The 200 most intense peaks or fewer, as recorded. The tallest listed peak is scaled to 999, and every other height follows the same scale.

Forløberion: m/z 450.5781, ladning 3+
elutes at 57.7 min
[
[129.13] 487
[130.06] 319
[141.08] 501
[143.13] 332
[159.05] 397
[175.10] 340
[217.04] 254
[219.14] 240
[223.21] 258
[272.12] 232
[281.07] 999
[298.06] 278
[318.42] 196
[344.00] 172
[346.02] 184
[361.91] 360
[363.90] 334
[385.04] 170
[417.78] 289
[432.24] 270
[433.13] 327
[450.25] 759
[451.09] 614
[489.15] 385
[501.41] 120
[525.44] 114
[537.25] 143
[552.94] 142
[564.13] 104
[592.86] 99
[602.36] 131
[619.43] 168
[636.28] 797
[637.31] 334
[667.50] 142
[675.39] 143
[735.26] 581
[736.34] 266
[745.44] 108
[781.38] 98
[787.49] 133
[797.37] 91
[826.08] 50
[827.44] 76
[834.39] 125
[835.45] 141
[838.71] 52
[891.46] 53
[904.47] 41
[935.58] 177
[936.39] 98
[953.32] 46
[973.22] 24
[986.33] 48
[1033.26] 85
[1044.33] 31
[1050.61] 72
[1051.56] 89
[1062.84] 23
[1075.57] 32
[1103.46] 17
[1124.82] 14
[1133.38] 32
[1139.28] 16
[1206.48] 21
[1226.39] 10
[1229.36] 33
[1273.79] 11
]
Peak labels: 175.10 (y1); 432.24 (y3); 217.04 (y3 2+); 489.15 (y4); 636.28 (y5); 735.26 (y6); 834.39 (y7); 417.78 (y7 2+); 935.58 (y8); 1050.61 (y9); 272.12 (a2); 159.05 (Imm-W); 637.31 (y5 13C); 736.34 (y6 13C); 936.39 (y8 13C)
Sequences that fit: {"LWDTVVFGKER": "99%"}
Modified residues: none
Formula: C63H96N16O17
Calculated mass: 1348.7139 Da
Share of listed intensity explained: 33%
Cleavages seen: 8 of 10
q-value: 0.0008
Neutral mass: 1348.712 Da

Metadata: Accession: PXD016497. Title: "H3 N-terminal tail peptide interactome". The biological source of the sample is Xenopus laevis. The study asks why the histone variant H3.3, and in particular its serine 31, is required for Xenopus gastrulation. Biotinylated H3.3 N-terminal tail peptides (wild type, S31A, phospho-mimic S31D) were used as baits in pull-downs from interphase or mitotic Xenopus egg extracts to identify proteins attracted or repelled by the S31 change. Sample details: material: egg extract; extract: biotinylated H3.3 N-terminal tail peptide pull-down, streptavidin beads. Protease used: trypsin. Mass spectrometer: Orbitrap Fusion. Fragmentation method: HCD. Fragment masses are of low resolution, good to about 0.5 m/z.